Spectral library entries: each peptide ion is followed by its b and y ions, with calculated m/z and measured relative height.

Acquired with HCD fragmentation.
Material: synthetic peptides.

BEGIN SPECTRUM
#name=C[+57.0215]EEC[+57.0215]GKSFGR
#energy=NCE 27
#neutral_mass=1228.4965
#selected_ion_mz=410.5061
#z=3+
175.119  100 = y1
190.108  10 = y3++
232.140  200 = y2
233.624  30 = y4++
290.081  230 = b2
297.672  50 = y5++
326.182  200 = y6++
379.209  260 = y3
406.198  680 = y7++
419.123  90 = b3
466.241  1000 = y4
470.719  720 = y8++
535.240  550 = y9++
579.154  20 = b4
594.336  70 = y5
636.175  30 = b5
651.357  250 = y6
811.388  50 = y7
END SPECTRUM

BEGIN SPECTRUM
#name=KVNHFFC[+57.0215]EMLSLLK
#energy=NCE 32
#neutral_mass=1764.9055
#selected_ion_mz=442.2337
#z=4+
147.113  490 = y1
228.171  40 = b2
230.660  60 = y4++
260.197  600 = y2
313.674  50 = b5++
373.281  190 = y3
387.208  180 = b6++
436.207  30 = b10+++
460.313  1000 = y4
467.224  480 = b7++
479.272  190 = b4
531.745  700 = b8++
573.397  520 = y5
597.265  100 = b9++
626.341  110 = b5
704.438  30 = y6
773.409  170 = b6
933.440  60 = b7
1062.483  100 = b8
END SPECTRUM

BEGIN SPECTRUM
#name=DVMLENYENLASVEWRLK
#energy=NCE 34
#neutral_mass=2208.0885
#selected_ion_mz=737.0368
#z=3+
147.113  180 = y1
215.103  1000 = b2
260.197  98 = y2
346.143  377 = b3
416.298  115 = y3
459.227  49 = b4
602.377  394 = y4
608.346  82 = y10++
672.867  131 = y11++
731.420  394 = y5
754.399  115 = y12++
811.420  180 = y13++
830.488  197 = y6
875.942  426 = y14++
917.520  705 = y7
932.484  180 = y15++
988.557  836 = y8
998.004  131 = y16++
1101.641  312 = y9
1215.684  328 = y10
1344.727  229 = y11
1507.790  82 = y12
1621.833  66 = y13
END SPECTRUM

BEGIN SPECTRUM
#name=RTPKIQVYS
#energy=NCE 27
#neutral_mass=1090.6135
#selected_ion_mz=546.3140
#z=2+
106.050  10 = y1
258.156  130 = b2
269.113  250 = y2
362.727  100 = b6++
368.182  50 = y3
412.261  950 = b7++
483.304  110 = b4
493.793  1000 = b8++
496.240  60 = y4
596.388  200 = b5
724.446  270 = b6
823.515  220 = b7
834.472  40 = y7
935.520  20 = y8
END SPECTRUM

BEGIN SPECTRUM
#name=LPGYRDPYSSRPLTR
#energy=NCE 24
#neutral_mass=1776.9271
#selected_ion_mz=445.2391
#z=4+
211.144  20 = b2
351.682  10 = b6++
359.533  20 = y9+++
408.738  30 = y7++
504.264  20 = y12+++
523.271  410 = y13+++
538.796  280 = y9++
555.622  1000 = y14+++
END SPECTRUM